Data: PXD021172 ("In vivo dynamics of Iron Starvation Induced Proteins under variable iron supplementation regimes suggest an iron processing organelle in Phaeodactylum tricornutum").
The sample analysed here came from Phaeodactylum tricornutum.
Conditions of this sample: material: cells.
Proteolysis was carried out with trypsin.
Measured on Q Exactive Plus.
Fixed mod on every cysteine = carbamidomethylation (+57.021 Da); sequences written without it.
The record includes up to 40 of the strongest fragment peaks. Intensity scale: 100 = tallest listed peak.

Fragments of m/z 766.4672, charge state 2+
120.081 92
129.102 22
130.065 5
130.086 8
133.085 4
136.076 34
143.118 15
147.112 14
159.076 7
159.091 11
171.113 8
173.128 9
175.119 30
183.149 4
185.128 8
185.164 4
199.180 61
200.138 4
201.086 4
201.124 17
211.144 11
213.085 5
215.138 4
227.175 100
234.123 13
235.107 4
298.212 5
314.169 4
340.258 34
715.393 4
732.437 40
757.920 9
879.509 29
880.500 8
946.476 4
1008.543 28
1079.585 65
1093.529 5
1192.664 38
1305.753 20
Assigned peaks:
175.12,y1 +R
732.44,y6
879.51,y7 +F
1008.54,y8 +E
1079.59,y9 +A
1192.66,y10 +I
1305.75,y11 +L
227.18,b2 +IL
340.26,b3 +L
199.18,a2
173.13,int. TV-CO
185.13,int. IA
201.09,int. AE
201.12,int. TV
298.21,int. LIA
314.17,int. IAE
120.08,imm(F)
Putative IDs:
1. ILLIAEFPFTVLR [99%]
Elemental formula: C76H122N16O17
Theoretical neutral mass: 1530.9174 Da
Precursor mass error: +1.6 ppm
Matched intensity: 74%
Bond coverage: 7 of 12
From protein: Sodium/calcium exchanger membrane region domain-containing protein (PHATRDRAFT_49244, B7G9Z2)
Taxon: Phaeodactylum tricornutum
Precursor neutral mass: 1530.920 Da
Order not fixed by the main ion series: P8-L12